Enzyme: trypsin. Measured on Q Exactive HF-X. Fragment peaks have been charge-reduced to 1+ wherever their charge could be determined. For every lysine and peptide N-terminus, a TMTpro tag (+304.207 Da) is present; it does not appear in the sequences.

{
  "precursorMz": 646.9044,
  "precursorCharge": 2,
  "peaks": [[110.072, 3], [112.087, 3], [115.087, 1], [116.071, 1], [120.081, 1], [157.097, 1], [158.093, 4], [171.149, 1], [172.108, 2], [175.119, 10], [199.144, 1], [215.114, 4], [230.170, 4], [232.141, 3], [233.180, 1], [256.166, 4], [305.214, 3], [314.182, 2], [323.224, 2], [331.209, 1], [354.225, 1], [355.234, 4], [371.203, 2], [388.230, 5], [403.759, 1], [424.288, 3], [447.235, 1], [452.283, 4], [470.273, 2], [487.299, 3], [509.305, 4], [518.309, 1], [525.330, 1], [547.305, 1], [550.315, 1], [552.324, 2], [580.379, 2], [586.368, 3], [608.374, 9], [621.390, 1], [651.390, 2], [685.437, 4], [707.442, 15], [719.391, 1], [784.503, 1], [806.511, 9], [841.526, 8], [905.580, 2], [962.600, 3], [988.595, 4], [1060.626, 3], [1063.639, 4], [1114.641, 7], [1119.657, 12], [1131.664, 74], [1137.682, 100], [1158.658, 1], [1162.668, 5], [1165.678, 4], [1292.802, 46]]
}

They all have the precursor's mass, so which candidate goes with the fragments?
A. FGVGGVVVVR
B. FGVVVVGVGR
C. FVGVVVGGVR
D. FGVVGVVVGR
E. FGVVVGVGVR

Answer: B
The b and y ion matches total 7 for A, 16 for B, 13 for C, 12 for D and 13 for E.

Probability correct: 0.99
Peak identities: 1292.802 [parent] | 707.442 [b4] | 175.119 [y1] | 608.374 [b3] | 806.511 [b5] | 841.526 [y9] | 388.230 [y4] | 215.114 [y2-NH3] | 158.093 [y1-NH3] | 452.283 [b1] | 256.166 [int(GVV)] | 355.234 [int(GVVV)] | 509.305 [b2] | 685.437 [y7] | 962.600 [b7] | 232.141 [y2] | 487.299 [y5] | 424.288 [a1] | 305.214 [whole tag] | 112.087 [immonium R-NH3] | 586.368 [y6] | 580.379 [a3] | 905.580 [b6] | 371.203 [y4-NH3] | 314.182 [y3-NH3] | 470.273 [y5-NH3] | 331.209 [y3] | 784.503 [y8] | 120.081 [immonium F]